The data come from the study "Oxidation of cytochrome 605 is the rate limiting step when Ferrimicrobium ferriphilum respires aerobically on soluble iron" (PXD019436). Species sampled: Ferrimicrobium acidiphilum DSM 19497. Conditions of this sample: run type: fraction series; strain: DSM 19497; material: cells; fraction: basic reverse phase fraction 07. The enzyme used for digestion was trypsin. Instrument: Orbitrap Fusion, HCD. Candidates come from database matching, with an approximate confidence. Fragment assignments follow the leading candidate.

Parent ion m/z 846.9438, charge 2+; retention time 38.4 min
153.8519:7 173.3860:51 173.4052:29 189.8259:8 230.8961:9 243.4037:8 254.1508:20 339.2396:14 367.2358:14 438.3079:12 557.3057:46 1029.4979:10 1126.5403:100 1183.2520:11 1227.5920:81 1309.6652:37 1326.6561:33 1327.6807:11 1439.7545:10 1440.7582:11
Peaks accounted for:
557.3057: y5
1029.4979: y9
1126.5403: y10 +P
1227.5920: y11 +T
1326.6561: y12 +V
1439.7545: y13 +L
254.1508: b3 +GPV
367.2358: b4 +L
339.2396: a4
1440.7582: y13 isotope
Top candidate: GPVLVTPDELDPLGDR
Confidence in the match: high
Competing matches: none found
PTMs: none
Molecular formula: C74H121N19O26
Calculated mass: 1691.8730 Da
Explained intensity: 65%
Backbone bonds with an ion: 6 of 15
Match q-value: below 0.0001
Protein match: Ureidoglycolate lyase (FEAC_17270, A0A0D8FT94)
Protein positions: 185-200
Neutral mass: 1691.873 Da